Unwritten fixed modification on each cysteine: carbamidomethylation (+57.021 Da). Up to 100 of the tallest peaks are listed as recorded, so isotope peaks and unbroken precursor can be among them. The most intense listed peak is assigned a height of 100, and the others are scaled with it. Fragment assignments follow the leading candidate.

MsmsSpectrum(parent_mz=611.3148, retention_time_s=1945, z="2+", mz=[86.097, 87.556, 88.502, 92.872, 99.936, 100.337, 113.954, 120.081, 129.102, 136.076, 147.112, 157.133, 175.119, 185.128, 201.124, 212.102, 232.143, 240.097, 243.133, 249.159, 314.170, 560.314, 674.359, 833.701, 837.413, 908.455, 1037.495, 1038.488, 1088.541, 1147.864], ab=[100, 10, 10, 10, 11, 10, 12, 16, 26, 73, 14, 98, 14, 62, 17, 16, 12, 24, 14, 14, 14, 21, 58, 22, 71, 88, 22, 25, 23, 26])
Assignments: L/I immonium 86.097; Y immonium 136.076; a2 157.133; y1 175.119; b2 185.128; internal SL 201.124; y2 232.143; internal IE 243.133; b3 314.170; y5 560.314; y6 674.359; y7 837.413; y8 908.455; y9 1037.495
Leading candidate: AIEAYNSLQGR, probability 0.99
Molecular formula: C52H84N16O18; Calculated mass: 1220.6149 Da; Mass error: +0.1 ppm; Explained intensity: 71%; Cleavages seen: 7 of 10; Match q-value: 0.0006; Source protein: RRM domain-containing protein (GSPATT00037425001, A0CCX3); Location: 56-66; Observed mass: 1220.615 Da

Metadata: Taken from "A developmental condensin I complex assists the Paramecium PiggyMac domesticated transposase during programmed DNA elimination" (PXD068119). Derived from Paramecium tetraurelia. Cleavage enzyme: trypsin. MS/MS acquired on timsTOF Pro 2.